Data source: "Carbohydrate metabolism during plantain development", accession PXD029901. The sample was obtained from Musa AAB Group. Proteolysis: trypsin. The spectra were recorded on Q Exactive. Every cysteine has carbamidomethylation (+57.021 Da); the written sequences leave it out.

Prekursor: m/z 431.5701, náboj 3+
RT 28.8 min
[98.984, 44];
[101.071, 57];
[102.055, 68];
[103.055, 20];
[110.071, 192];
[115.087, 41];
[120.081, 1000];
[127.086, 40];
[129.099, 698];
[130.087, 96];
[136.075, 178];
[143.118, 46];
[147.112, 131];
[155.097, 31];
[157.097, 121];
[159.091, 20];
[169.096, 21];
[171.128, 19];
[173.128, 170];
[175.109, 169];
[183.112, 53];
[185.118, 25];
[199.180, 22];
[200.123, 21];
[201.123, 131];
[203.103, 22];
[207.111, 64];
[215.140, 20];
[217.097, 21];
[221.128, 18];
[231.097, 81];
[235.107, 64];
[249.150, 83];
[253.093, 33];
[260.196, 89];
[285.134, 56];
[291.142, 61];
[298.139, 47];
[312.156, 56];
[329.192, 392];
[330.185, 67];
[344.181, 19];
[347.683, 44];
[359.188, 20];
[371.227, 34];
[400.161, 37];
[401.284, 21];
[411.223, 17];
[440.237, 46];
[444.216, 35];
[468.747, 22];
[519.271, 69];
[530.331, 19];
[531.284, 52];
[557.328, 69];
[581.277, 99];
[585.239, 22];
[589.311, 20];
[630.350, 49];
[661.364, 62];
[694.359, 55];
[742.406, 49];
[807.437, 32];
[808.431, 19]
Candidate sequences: {"GVVTEILHDPGR": 0.50, "GVVTEIIHDPGR": 0.50}
I/L variants: identical fragment masses.
Precursor neutral mass: 1291.688 Da
Assignments (first sequence):
329.192  y3
444.216  y4
581.277  y5
291.142  y5^2+
694.359  y6
347.683  y6^2+
807.437  y7
468.747  y8^2+
519.271  y9^2+
157.097  b2
531.284  b10^2+
344.181  int. TEI
102.055  imm(E)
110.071  imm(H)